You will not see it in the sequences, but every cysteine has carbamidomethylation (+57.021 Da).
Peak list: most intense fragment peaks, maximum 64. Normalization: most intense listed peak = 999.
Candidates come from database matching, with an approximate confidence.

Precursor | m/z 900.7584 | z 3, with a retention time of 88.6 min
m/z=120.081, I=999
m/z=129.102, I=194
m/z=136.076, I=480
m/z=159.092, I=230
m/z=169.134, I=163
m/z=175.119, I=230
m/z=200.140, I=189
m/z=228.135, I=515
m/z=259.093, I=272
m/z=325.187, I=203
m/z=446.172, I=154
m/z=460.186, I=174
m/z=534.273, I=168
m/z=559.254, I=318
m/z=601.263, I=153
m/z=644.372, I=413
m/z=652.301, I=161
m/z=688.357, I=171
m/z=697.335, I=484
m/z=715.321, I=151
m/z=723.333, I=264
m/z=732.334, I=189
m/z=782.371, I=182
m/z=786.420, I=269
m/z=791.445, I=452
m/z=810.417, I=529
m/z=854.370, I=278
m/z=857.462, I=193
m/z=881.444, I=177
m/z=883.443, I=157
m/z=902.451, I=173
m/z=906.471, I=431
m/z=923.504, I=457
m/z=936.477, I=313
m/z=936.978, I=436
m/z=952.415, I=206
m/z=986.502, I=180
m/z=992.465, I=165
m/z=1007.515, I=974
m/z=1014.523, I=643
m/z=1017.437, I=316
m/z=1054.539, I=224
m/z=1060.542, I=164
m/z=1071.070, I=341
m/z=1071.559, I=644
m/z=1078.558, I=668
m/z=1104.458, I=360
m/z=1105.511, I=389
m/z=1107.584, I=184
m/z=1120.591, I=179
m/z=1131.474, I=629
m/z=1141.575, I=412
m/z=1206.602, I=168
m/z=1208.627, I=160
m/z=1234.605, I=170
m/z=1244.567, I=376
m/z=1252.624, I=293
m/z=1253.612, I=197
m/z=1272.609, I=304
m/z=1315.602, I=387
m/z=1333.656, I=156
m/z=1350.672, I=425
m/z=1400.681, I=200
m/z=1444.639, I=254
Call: NLQDNFQEDPVQMSMIIYNCLK (99%)
Mods: only the fixed ones; Theoretical neutral mass: 2699.2393 Da; Share of listed intensity explained: 32%; Backbone bonds with an ion: 11 of 21; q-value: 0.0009; Neutral mass: 2699.253 Da
Assigned peaks:
Imm-F 120.081
y1-H2O 129.102
Imm-Y 136.076
a2 200.140
b2 228.135
internal PVQ 325.187
y4 534.273
y5 697.335
b6 732.334
y6 810.417
y7-NH3 906.471
y7 923.504
y8 1054.539
b9 1104.458
y9 1141.575
y10 1272.609
y11 1400.681

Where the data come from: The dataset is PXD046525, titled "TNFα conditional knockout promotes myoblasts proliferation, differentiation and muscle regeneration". Sampled organism(s): Mus musculus. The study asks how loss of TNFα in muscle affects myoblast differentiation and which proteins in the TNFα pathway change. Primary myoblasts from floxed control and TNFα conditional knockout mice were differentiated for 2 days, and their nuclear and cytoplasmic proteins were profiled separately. Sample conditions: material: primary myoblasts; genotype: floxed control (Tnf flox); time: 2 days differentiation; extract: cytoplasmic protein fraction. Proteolysis was carried out with trypsin. The instrument was Orbitrap Exploris 480, and the fragmentation method was HCD.